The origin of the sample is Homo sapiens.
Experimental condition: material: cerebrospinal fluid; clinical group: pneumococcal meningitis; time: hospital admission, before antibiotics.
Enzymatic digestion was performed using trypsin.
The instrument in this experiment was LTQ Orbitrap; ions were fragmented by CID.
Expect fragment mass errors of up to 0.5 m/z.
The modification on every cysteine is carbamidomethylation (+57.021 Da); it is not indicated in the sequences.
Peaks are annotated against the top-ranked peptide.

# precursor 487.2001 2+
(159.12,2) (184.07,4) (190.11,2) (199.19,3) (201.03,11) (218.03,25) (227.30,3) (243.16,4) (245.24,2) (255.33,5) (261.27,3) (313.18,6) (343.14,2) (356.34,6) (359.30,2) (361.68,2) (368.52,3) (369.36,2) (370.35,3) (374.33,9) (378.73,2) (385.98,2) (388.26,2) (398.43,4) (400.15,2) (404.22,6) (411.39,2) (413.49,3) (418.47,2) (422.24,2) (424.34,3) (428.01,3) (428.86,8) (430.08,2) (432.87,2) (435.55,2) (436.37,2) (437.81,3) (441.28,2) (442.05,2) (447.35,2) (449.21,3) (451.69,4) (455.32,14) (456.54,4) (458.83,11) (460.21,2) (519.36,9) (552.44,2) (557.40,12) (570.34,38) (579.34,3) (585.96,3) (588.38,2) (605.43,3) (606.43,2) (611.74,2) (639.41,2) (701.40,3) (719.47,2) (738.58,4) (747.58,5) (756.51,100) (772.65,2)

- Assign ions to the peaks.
  y2 (255.33), y4 (455.32), y5 (570.34), y6 (756.51), y7^2 (458.83), b2 (218.03), b3 (404.22), b4 (519.36), b2-NH3 (201.03), b6-H2O (701.40), a2 (190.11)

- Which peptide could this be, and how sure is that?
  GCWDSIHV, probability 99%